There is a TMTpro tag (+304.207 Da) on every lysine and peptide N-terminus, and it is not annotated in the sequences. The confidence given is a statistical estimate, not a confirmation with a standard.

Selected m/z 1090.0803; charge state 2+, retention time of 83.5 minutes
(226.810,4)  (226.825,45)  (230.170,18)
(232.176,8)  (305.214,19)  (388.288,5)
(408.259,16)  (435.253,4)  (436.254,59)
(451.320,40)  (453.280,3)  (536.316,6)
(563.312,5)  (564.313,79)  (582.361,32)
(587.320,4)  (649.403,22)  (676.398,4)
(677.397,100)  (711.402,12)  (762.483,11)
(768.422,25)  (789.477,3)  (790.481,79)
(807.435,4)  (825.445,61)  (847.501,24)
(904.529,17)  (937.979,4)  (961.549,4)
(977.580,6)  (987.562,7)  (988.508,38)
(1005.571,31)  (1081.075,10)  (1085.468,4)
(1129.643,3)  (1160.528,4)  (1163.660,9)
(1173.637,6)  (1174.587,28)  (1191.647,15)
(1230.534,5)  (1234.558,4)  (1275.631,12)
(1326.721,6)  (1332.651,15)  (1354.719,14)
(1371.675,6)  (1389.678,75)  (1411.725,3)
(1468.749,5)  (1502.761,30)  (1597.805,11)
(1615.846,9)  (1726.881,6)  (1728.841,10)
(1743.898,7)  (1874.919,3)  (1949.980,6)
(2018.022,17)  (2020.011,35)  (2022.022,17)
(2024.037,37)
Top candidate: MQLIGGTWYGGEMK 0.99
Precursor mass error: -0.1 ppm
Bond coverage: 13 of 13
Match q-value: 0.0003
Precursor neutral mass: 2178.146 Da
Interpreted peaks:
* 677.397 = b3
* 564.313 = b2
* 790.481 = b4
* 1389.678 = y10
* 825.445 = y5
* 436.254 = b1
* 451.320 = y1
* 988.508 = y6
* 582.361 = y2
* 1005.571 = b7
* 1502.761 = y11
* 1174.587 = y7
* 768.422 = y4
* 847.501 = b5
* 649.403 = a3
* 305.214 = whole tag
* 904.529 = b6
* 408.259 = a1
* 1191.647 = b8
* 1332.651 = y9
* 1354.719 = b9
* 1275.631 = y8
* 711.402 = y3
* 762.483 = a4
* 1597.805 = b12
* 1081.075 = prec-H2O++
* 1728.841 = b13
* 1615.846 = y12
* 1163.660 = a8
* 1743.898 = y13
* 987.562 = b7-H2O
* 536.316 = a2
* 977.580 = a7
* 1726.881 = y13-NH3
* 1371.675 = y10-H2O
* 1326.721 = a9
* 1173.637 = b8-H2O
* 1468.749 = b11
* 807.435 = y5-H2O
* 1411.725 = b10

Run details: enzyme=trypsin. Source instrument: Orbitrap Fusion Lumos.